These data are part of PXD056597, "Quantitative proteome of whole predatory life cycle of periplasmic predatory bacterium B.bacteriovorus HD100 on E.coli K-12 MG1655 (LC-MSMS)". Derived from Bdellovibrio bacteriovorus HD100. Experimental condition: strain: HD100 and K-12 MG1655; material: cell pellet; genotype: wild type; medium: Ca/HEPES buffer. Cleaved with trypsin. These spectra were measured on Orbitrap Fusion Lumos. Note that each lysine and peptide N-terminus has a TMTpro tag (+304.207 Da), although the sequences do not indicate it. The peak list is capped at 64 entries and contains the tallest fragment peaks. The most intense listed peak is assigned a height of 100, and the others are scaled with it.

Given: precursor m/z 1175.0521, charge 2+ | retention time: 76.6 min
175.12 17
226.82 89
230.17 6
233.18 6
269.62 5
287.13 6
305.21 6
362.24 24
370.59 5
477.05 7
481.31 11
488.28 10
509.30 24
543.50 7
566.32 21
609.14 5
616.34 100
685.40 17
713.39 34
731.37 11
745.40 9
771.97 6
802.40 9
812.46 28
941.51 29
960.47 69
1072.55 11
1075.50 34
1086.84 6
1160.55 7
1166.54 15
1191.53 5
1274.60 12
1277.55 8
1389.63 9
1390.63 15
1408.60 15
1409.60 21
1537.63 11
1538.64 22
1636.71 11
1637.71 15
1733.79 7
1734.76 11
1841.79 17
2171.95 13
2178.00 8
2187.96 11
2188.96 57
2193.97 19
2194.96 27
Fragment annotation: y1 (175.12) | y2-NH3 (287.13) | whole tag (305.21) | b1 (362.24) | a2 (481.31) | y4 (488.28) | b2 (509.30) | b3 (566.32) | y5 (616.34) | a4 (685.40) | b4 (713.39) | y6 (731.37) | y7 (802.40) | b5 (812.46) | b6 (941.51) | y9 (960.47) | b7 (1072.55) | y10 (1075.50) | prec-NH3²⁺ (1166.54) | b9 (1274.60) | y12 (1277.55) | b10 (1389.63) | y13 (1408.60) | y13 iso1 (1409.60) | y14 (1537.63) | y15 (1636.71) | y15 iso1 (1637.71) | b14 (1733.79)
Candidate peptides:
1) GFGFVEMSDDSAADQAIER (prob. 99%)
Modifications: only the fixed ones; Matched intensity: 62%; Cleavages seen: 14 of 18; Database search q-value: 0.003; Source protein: RNA-binding protein (rbp, Q6MQW4); Order taken from the database: S8-D9, S11-A12, A16-E18